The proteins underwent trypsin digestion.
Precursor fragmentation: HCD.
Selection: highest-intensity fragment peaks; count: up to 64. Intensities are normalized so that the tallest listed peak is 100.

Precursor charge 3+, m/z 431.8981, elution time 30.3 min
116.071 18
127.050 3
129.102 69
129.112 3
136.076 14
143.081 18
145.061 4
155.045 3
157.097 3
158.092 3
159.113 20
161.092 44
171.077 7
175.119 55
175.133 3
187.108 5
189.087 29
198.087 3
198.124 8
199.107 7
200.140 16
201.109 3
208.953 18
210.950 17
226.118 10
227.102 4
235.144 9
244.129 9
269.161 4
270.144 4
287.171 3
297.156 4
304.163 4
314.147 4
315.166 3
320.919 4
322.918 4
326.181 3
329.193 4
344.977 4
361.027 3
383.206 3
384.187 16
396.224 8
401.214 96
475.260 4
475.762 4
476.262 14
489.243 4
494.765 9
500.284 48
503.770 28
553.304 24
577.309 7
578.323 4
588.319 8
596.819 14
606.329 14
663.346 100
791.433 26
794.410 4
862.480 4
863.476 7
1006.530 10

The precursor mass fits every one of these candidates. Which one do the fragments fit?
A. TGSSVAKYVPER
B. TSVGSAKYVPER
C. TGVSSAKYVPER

Best fit: B
Matches among the b and y ions: 11 for A, 16 for B and 12 for C.

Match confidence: very strong, 99%
Interpreted peaks:
| m/z | ion |
|---|---|
| 127.050 | internal GS-H2O |
| 129.102 | internal VG-CO |
| 129.112 | Imm-R |
| 136.076 | Imm-Y |
| 145.061 | internal GS |
| 157.097 | internal VG |
| 158.092 | y1-NH3 |
| 159.113 | internal SV-CO |
| 161.092 | a2 |
| 171.077 | b2-H2O |
| 175.119 | y1 |
| 187.108 | internal SV |
| 189.087 | b2 |
| 199.107 | internal PE-CO |
| 200.140 | internal AK |
| 201.109 | y3 2+ |
| 226.118 | internal SVG-H2O |
| 227.102 | internal PE |
| 244.129 | internal SVG |
| 269.161 | internal SAK-H2O |
| 270.144 | b3-H2O |
| 287.171 | internal SAK |
| 304.163 | y2 |
| 315.166 | internal VGSA |
| 383.206 | y3-H2O |
| 384.187 | y3-NH3 |
| 396.224 | y6 2+ |
| 401.214 | y3 |
| 475.260 | y8 2+ |
| 475.762 | y8 2+ isotope |
| 494.765 | y9-H2O 2+ |
| 500.284 | y4 |
| 503.770 | y9 2+ |
| 553.304 | y10 2+ |
| 596.819 | y11 2+ |
| 663.346 | y5 |
| 791.433 | y6 |
| 794.410 | b8 |
| 862.480 | y7 |
| 1006.530 | y9 |